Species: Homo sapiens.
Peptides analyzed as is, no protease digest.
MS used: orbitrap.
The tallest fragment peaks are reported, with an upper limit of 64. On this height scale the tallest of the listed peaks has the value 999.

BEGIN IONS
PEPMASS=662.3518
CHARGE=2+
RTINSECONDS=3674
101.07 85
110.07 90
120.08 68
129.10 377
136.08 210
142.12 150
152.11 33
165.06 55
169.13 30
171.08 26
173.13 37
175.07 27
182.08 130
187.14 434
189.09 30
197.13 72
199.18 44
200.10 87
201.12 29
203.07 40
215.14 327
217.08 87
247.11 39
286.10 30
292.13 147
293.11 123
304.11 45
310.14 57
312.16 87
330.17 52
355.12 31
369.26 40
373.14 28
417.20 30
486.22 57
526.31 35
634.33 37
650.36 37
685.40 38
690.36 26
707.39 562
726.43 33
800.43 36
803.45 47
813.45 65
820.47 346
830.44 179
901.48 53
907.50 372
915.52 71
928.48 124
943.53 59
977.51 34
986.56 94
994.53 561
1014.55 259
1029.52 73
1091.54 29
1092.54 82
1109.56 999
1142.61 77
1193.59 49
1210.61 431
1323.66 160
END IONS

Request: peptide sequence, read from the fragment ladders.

Since the precursor at m/z 662.3518 has charge 2+, its neutral mass is 1322.689 Da.

y series, read from the C-terminus, beginning at water plus a proton (19.018):
y1 182.08: +163.06 = Y
y2 310.14: +128.06 = Q
y 650.36: +340.22 = residues not identified by this step
y 707.39: +57.03 = G
y 820.47: +113.08 = L/I
y 907.50: +87.03 = S
y 994.53: +87.03 = S
y 1109.56: +115.03 = D
y 1210.61: +101.05 = T
Remainder from the last y ion to MH+: 113.09 = L/I

b ladder as read from the N-terminus, with a proton (1.007) as the base:
b2 215.14: +214.13 = a gap that could be L/I + T
b3 330.17: +115.03 = D
b4 417.20: +87.03 = S
b 830.44: +413.24 = residues not identified by this step
b 1014.55: +184.11 = a gap that could be A + L/I
b 1142.61: +128.06 = Q
Taking water and the last b ion from MH+ leaves 163.08 = Y

Between the cleavages of b 830.44 and y 650.36, by the precursor mass: 156.10 = R

Reading, N- to C-terminus: LTDSSLGR[184.11]QY (unresolved stretches are given as masses). L is written for L/I.

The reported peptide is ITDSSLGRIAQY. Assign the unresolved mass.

184.11 Da is IA, whose residues add up to 184.121.
Whole peptide: calculated 1322.683 Da, measured 1322.689.

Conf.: 0.99
Fragment matches:
101.07 imm Q
136.08 imm Y
173.13 int. SL-CO
175.07 int. SS
182.08 y_1+
187.14 a_2+
189.09 int. TD-CO
197.13 b_2-H2O+
200.10 int. AQ
201.12 int. SL
203.07 int. DS
215.14 b_2+
217.08 int. TD
286.10 int. TDS-H2O
292.13 y_2-H2O+
293.11 y_2-NH3+
304.11 int. TDS
310.14 y_2+
312.16 b_3-H2O+
330.17 b_3+
417.20 b_4+
486.22 b_5-H2O+
650.36 y_5+
690.36 y_6-NH3+
707.39 y_6+
803.45 y_7-NH3+
820.47 y_7+
830.44 b_8+
907.50 y_8+
977.51 y_9-NH3+
986.56 a_10+
994.53 y_9+
1014.55 b_10+
1091.54 y_10-H2O+
1092.54 y_10-NH3+
1109.56 y_10+
1142.61 b_11+
1193.59 y_11-NH3+
1210.61 y_11+